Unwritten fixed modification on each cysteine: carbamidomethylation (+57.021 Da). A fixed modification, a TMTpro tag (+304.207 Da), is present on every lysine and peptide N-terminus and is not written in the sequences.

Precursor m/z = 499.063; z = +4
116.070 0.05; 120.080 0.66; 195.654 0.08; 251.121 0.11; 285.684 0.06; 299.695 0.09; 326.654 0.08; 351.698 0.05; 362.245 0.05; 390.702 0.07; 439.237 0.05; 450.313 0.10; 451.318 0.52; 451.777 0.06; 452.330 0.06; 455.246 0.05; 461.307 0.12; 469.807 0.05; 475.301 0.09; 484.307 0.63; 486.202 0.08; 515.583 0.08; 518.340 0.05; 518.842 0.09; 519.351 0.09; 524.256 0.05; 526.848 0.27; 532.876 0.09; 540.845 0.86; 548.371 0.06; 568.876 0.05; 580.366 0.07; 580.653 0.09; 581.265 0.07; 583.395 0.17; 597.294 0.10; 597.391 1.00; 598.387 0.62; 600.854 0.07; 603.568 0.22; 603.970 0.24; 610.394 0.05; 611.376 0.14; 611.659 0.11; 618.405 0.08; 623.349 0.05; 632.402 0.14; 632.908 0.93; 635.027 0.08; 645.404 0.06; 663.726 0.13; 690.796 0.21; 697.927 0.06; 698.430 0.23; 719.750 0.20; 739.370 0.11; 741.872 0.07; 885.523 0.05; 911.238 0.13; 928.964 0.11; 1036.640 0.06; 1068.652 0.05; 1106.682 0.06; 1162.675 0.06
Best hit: KETLLAMFK
Confidence in the match: 0.99
Runners-up: none
Modified residues: only the fixed ones; Formula: C74[13C]21H160N14[15N]6O22S; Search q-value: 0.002; From protein: Threonine--tRNA ligase 1, cytoplasmic (TARS1, P26639); Order not fixed by the main ion series: K1-T3
Annotated peaks:
ion	m/z
b5++	597.391
b6++	632.908
b4++	540.845
immonium F	120.080
b3++	484.307
y2	598.387
y1	451.318
b7++	698.430
y2++	299.695
b3-H2O++	475.301

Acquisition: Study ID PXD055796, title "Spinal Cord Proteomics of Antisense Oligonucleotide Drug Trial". The biological source of the sample is Homo sapiens. Cleavage enzyme: trypsin. Spectra were recorded on Orbitrap Astral using HCD fragmentation.